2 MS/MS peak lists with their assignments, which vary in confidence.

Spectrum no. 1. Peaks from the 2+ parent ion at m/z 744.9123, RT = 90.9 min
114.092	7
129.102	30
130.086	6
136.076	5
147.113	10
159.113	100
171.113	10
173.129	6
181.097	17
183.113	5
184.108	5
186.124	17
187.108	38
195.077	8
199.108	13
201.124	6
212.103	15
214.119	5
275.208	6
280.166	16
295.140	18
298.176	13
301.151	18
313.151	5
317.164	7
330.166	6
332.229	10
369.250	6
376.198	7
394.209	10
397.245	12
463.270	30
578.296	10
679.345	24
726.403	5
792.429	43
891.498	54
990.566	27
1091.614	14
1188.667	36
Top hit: SVNPTVVLTDMGKK 99%
Bond coverage: 12 of 13
Protein: Carbonyl reductase [NADPH] 2 (Cbr2, P08074)
Specificity: one end was not made by the enzyme
Order not fixed by the main ion series: S1-V2
Ions assigned: 159.11 (a2) | 891.50 (y8) | 792.43 (y7) | 187.11 (b2) | 1188.67 (y11) | 129.10 (y1-H2O) | 463.27 (y4) | 990.57 (y9) | 679.35 (y6) | 295.14 (internal NPT-H2O) | 301.15 (b3) | 181.10 (internal PT-H2O) | 186.12 (internal GK) | 280.17 (internal PTV-H2O) | 212.10 (internal NP) | 1091.61 (y10) | 199.11 (internal PT) | 298.18 (internal PTV) | 397.25 (internal PTVV) | 171.11 (internal PT-CO) | 578.30 (y5) | 332.23 (y3) | 147.11 (y1) | 317.16 (internal MGK) | 173.13 (internal TV-CO) | 201.12 (internal TV) | 130.09 (y1-NH3) | 275.21 (y2) | 330.17 (internal LTD) | 214.12 (internal VN) | 184.11 (internal NP-CO) | 313.15 (internal NPT) | 183.11 (internal TV-H2O)

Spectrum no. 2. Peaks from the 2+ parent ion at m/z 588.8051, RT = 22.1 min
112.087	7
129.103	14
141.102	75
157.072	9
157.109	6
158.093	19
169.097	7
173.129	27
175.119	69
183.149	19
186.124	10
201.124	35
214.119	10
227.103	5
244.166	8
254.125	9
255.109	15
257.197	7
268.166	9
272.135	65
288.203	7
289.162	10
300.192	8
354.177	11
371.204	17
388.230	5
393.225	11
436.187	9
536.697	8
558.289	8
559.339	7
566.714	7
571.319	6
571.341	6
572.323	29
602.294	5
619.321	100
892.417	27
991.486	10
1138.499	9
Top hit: K[Carbamidomethyl]VSADPEFAR 65% or [Carbamidomethyl]-KVSADPEFAR 25%
The site of the modification is ambiguous.
Protein: Carbonyl reductase [NADPH] 2 (Cbr2, P08074)
Ions assigned (top candidate): 619.32 (y5) | 175.12 (y1) | 892.42 (y8) | 158.09 (y1-NH3) | 393.23 (y3) | 991.49 (y9) | 268.17 (b2-NH3) | 558.29 (b5) | 257.20 (a2) | 112.09 (imm(R-NH3)) | 157.11 (y1-H2O) | 602.29 (y5-NH3)

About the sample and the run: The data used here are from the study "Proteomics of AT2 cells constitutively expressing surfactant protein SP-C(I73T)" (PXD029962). The sample comes from Mus musculus. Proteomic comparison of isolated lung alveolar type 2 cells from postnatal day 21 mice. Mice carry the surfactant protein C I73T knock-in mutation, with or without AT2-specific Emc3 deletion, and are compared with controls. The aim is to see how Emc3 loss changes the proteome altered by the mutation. AT2 cells isolated, proteins extracted by MPLEx, reduced, alkylated, trypsin digested, C18 desalted; nanoLC (70 cm C18) on Q Exactive HF-X, data-dependent HCD, label-free. The sample: strain: C57BL/6J; material: isolated lung alveolar type 2 cells; genotype: wild type (WT/CreERT). Cleaved with trypsin. Peptides were fragmented with HCD.